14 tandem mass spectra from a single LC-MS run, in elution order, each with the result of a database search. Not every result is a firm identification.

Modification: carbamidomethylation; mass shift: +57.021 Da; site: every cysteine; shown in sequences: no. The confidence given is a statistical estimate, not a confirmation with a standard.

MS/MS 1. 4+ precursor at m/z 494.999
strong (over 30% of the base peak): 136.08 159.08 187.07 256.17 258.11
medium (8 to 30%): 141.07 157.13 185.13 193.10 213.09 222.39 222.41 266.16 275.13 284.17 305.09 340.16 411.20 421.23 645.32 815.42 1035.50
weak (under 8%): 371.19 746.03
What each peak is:
  136.08 immonium Y
  157.13 internal AL-CO
  159.08 a2
  185.13 internal AL
  187.07 b2
  256.17 internal AAL
  258.11 b3
  266.16 y2-H2O
  275.13 internal HH
  284.17 y2
  371.19 b4
  421.23 y3
  645.32 y5
  815.42 y7
  1035.50 y9
Peptide matches:
1. DAALAAGTGAAAGYGLSHHHK selected as M+1, 90%
Monoisotopic mass: 1974.9660 Da; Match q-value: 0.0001; Order not fixed by the main ion series: D1-A2, A5-A12, G13-Y14, G15-L16, S17-H18, H20-K21

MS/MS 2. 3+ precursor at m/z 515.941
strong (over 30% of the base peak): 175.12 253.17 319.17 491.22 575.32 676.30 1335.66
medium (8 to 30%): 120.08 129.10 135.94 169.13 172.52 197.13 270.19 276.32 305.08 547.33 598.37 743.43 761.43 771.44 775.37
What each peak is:
  169.13 internal PV-CO
  175.12 y1
  197.13 internal PV
  319.17 y3
  491.22 y5
  547.33 a5
  575.32 b5
  676.30 y7
  771.44 b7
  775.37 y8
Peptide matches:
1. KYSPVPVVNAGN(deam)GSR, 90%
Monoisotopic mass: 1544.7947 Da; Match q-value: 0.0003; Order not fixed by the main ion series: K1-V5, P6-V7, N9-A10, G11-N12, G13-S14

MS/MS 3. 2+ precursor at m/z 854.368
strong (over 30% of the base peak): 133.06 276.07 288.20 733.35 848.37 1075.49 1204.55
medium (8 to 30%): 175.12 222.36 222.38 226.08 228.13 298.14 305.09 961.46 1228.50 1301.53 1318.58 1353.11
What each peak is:
  175.12 y1
  228.13 internal LN
  276.07 b2
  288.20 y2
  733.35 y6
  848.37 y7
  961.46 y8
  1075.49 y9
  1204.55 y10
  1318.58 y11
Peptide matches:
1. DCLNENLDSNEDIR selected as M+1, 98%
Monoisotopic mass: 1705.7213 Da; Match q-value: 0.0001; Order not fixed by the main ion series: D1-C2, S9-D12

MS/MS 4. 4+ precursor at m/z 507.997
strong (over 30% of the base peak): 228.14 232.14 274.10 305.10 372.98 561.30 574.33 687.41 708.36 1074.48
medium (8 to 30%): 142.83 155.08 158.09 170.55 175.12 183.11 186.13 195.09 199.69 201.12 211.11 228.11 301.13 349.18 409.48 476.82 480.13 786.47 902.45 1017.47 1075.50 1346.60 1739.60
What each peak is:
  155.08 b2
  158.09 y1-NH3
  175.12 y1
  183.11 internal SI-H2O
  195.09 internal HG
  201.12 internal SI
  228.14 a3
  232.14 y2
  274.10 internal TGD
  301.13 internal YH
  561.30 y5
  708.36 y6
  902.45 y8
  1017.47 y9
  1074.48 y10
Peptide matches:
1. GPTGDIIYHGN(deam)GHFSIEGR selected as M+1, 90%
Monoisotopic mass: 2026.9497 Da; Order not fixed by the main ion series: G1-P2, T3-H9, G12-H13, S15-E17

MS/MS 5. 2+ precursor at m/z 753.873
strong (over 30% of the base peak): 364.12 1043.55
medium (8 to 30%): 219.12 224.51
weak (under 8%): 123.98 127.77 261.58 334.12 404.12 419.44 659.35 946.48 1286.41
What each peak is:
  364.12 b3
  946.48 y8
  1043.55 y9
Peptide matches:
1. TDM(ox)VPNLTSNLER selected as M+1, 80%
2. other, 20%

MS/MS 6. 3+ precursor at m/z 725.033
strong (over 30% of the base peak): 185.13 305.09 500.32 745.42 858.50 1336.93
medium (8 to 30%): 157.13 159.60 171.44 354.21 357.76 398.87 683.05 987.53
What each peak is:
  157.13 a2
  185.13 b2
  500.32 y4
  745.42 y7
  858.50 y8
  987.53 y9
Peptide matches:
1. LAQSFSSTDFTELSSAPQKK selected as M+1, 90%
Monoisotopic mass: 2171.0746 Da; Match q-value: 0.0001; Order not fixed by the main ion series: L1-A2, Q3-T11, S14-A16, P17-K20

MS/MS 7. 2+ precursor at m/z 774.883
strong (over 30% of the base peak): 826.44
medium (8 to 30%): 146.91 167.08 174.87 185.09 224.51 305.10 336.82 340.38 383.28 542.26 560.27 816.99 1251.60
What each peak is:
  167.08 b2-H2O
  185.09 b2
  542.26 b5-H2O
  560.27 b5
  826.44 y7
  1251.60 y10
Peptide matches:
1. PSLFDYPPEQEVK, 90%
Monoisotopic mass: 1547.7508 Da; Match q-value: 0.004; Order not fixed by the main ion series: P1-S2, F4-D5, P7-K13

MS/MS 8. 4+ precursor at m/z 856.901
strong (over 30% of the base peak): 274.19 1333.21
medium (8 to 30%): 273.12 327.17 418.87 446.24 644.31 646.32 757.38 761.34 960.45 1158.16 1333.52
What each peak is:
  273.12 internal SGQ
  274.19 y2
  327.17 internal PQT
  446.24 b4
  646.32 y5
  757.38 b7
  761.34 y6
  960.45 y8
Peptide matches:
1. FALNPDVFSGQVPQTEEEKAEM(ox)AQDEQDVR selected as M+1, 55%
2. other, 45%

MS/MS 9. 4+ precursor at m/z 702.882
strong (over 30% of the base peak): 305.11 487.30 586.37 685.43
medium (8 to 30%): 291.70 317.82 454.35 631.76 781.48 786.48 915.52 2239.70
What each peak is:
  487.30 y4
  586.37 y5
  685.43 y6
  786.48 y7
  915.52 y8
Peptide matches:
1. SGPGGVEIIVGHQLGYISQETVVQALR selected as M+1, 55%
2. other, 45%

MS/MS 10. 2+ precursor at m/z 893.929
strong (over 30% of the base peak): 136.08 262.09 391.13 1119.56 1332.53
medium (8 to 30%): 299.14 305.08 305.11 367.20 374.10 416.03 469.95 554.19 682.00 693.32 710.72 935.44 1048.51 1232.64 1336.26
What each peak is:
  136.08 immonium Y
  262.09 b2
  367.20 y3
  374.10 b3-NH3
  391.13 b3
  554.19 b4
  693.32 y5
  935.44 y7
  1119.56 y9
  1232.64 y10
Peptide matches:
1. M(ox)NEYLAILEYYGYK selected as M+1, 99%
Monoisotopic mass: 1784.8331 Da; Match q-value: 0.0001; Order not fixed by the main ion series: M1-N2, A6-I7, L8-E9, G12-K14

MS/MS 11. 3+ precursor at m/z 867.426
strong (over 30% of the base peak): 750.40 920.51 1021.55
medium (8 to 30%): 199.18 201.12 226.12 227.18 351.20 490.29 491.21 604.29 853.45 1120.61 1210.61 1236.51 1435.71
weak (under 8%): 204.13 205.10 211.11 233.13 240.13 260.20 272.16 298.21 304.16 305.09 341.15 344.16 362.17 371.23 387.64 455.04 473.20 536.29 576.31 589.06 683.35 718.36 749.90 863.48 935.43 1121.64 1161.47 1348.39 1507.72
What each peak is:
  201.12 b2
  272.16 b3
  371.23 y3-H2O
Peptide matches:
1. VTADPEETGIEKVFDTQM(ox)AMIEK selected as M+2, 25%
2. VTADPEETGIEKVFDTQMAM(ox)IEK selected as M+2, 25%
3. other, 50%
The doubt is over which residue is modified.

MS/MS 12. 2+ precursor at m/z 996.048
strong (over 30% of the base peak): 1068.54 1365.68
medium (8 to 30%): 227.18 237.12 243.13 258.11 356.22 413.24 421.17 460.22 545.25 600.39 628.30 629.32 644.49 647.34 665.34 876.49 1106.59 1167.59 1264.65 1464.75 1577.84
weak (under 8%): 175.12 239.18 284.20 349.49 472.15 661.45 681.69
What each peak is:
  175.12 y1
  284.20 b3
  356.22 internal ILE
  413.24 b4
  600.39 y5
  876.49 y7
  1106.59 y9
  1264.65 y11
  1365.68 y12
  1464.75 y13
  1577.84 y14
Peptide matches:
1. GILEIVTSATEFEAIQIR selected as M+1, 99%
Monoisotopic mass: 1989.0783 Da; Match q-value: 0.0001; Order not fixed by the main ion series: G1-L3, S8-A9, T10-E11, F12-E13, A14-I17

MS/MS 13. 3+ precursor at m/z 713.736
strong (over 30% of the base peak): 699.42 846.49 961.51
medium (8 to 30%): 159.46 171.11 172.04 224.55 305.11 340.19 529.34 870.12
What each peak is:
  171.11 b2
  340.19 internal PLE
  699.42 y6
  846.49 y7
  961.51 y8
Peptide matches:
1. GLLDPLEVNLLDFPNISIR selected as M+1, 60%
2. other, 40%

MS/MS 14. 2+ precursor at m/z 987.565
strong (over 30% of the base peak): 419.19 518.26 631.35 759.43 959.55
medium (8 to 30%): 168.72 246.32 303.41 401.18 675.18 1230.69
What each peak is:
  401.18 b4-H2O
  419.19 b4
  518.26 b5
  631.35 b6
  759.43 y7
  959.55 y9
  1230.69 y12
Peptide matches:
1. (fo)-AATFVILSALSIPVISTSR, 40%
2. other, 60%

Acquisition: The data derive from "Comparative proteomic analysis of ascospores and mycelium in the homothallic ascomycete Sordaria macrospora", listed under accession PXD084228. The sample is from Sordaria macrospora. Recorded for this sample: genotype: wild type; medium: SWG medium. enzyme=trypsin. Peptides were fragmented with HCD and the spectra were recorded on Q Exactive HF.